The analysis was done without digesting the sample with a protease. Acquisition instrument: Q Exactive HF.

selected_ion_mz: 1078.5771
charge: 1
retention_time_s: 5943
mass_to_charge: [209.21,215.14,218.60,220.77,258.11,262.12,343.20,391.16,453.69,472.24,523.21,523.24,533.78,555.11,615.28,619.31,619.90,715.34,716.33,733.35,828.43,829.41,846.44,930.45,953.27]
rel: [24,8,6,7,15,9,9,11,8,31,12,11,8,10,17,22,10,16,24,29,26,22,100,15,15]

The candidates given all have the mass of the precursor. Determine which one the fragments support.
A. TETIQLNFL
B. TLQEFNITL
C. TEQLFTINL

Answer B: TLQEFNITL.

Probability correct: 0.99
What each peak is:
215.14: b2
258.11: internal QE
262.12: internal FN
343.20: b3
391.16: internal EFN
472.24: b4
619.31: b5
715.34: b6-H2O
716.33: b6-NH3
733.35: b6
828.43: b7-H2O
829.41: b7-NH3
846.44: b7
930.45: b8-NH3